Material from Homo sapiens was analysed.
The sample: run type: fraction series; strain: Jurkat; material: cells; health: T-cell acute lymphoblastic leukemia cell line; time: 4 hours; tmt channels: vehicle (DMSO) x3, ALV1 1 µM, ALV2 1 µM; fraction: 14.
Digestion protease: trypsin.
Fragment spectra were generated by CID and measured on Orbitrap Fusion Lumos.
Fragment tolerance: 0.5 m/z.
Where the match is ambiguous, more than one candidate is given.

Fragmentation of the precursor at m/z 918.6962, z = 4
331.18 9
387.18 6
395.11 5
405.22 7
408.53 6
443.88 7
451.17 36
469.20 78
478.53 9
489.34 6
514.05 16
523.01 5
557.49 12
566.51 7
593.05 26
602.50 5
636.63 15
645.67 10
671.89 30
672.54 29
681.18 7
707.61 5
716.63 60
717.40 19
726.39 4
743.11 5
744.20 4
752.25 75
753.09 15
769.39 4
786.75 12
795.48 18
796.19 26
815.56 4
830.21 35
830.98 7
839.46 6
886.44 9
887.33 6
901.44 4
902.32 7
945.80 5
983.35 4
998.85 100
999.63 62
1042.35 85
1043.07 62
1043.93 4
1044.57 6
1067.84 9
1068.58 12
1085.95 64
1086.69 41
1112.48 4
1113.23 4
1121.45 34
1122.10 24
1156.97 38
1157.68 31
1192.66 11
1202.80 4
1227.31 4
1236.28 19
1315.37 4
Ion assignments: y19 2+ (998.85) | y20 2+ (1042.35) | y22 2+ (1121.45) | y23 2+ (1156.97) | b3 (489.34) | b7 (815.56) | b8 (886.44) | b10 (1044.57) | b12 (1202.80) | b6-H2O (726.39) | b18-H2O 2+ (830.21) | b17 2+ or y24 3+ (795.48) | y21 2+ or y35 3+ (1085.95) | b8 13C (887.33)
Candidate sequences:
* (+229.16)-STAPSAAASASASAAASSPAGGGAEALELLEHC(+57.02)GVC(+57.02)R (probable, 90%)
Modifications: a TMT 6/10/11-plex tag on the N-terminus, carbamidomethylation on C33 and carbamidomethylation on C36; Chemical formula: C147[13C]4H248N45[15N]O56S2; Monoisotopic mass: 3670.7518 Da; Mass error: +1.1 ppm; Share of listed intensity explained: 32%; Cleavages seen: 9 of 36; Taxon: Homo sapiens; Measured neutral mass: 3670.756 Da; Residues the ladder does not order: S1-A3, P4-A7, S9-A10, S11-A12, S13-A14, A16-S17, P19-R37